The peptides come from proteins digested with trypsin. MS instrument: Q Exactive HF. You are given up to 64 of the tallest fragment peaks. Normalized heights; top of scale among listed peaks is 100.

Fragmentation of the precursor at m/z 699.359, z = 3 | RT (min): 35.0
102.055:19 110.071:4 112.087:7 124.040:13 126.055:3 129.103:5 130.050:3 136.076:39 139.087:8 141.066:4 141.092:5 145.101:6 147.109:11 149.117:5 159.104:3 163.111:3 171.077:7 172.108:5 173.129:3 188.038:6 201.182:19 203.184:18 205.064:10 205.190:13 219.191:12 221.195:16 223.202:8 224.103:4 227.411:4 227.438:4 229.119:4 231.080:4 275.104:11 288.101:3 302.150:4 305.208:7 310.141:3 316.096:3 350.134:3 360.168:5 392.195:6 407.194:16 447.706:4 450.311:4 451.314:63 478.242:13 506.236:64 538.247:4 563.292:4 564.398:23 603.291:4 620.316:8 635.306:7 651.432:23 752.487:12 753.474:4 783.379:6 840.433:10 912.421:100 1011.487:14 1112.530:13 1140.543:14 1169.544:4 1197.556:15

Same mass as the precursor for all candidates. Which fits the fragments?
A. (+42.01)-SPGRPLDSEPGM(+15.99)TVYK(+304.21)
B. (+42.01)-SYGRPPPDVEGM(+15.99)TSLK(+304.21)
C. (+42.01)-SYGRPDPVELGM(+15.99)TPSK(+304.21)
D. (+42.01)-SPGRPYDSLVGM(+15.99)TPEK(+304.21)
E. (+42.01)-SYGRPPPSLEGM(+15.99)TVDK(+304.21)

B, (+42.01)-SYGRPPPDVEGM(+15.99)TSLK(+304.21). Matched b and y ions by option: 2 for A, 13 for B, 6 for C, 2 for D and 6 for E.

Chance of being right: 99%
Fragment assignments: b8 (912.421), b4 (506.236), y1 (451.314), Imm-Y (136.076), y3 (651.432), y2 (564.398), a1 (102.055), internal PPPD (407.194), b11 (1197.556), b10 (1140.543), b9 (1011.487), a4 (478.242), y4 (752.487), b2-H2O (275.104), internal GM(+15.99) (205.064), Imm-R-NH3 (112.087), internal PPPDVE (635.306), b5 2+ (302.150), internal VE (229.119), b5 (603.291), b8-H2O 2+ (447.706), b3 (350.134), b1 (130.050), internal PPD (310.141)